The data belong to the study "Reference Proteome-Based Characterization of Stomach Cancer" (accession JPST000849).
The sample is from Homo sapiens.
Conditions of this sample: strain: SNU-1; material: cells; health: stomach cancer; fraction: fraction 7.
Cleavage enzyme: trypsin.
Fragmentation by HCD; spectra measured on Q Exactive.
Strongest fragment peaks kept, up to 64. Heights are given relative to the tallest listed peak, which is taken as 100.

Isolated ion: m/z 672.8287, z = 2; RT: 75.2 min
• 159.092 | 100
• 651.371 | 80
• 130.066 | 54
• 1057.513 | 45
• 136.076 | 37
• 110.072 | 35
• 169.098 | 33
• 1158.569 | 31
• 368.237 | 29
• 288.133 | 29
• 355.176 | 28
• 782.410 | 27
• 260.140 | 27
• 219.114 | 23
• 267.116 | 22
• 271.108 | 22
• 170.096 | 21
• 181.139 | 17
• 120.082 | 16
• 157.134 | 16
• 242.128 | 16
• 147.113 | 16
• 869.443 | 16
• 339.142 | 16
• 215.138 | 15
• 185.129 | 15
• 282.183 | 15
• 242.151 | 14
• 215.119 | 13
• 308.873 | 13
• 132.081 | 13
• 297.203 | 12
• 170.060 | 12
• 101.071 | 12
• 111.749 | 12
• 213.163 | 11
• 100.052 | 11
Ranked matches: {"WTSTSMPWAAAK(+8.01)": "99%"}
Mods: a heavy SILAC label on K12; Calculated monoisotopic mass: 1343.6424 Da; Mass error: +0.4 ppm; Matched intensity: 46%; Backbone bonds with an ion: 7 of 11; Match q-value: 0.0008; Protein match: Isoaspartyl peptidase/L-asparaginase (ASRGL1, Q7L266); Residues: 278-289; Species: Homo sapiens; Neutral mass: 1343.643 Da
Annotation: {"y3": 297.203, "y4": 368.237, "y6": 651.371, "y7": 782.410, "y8": 869.443, "y10": 1057.513, "y11": 1158.569, "b2": 288.133, "a2": 260.140, "PWA internal": 355.176, "W immonium": 159.092}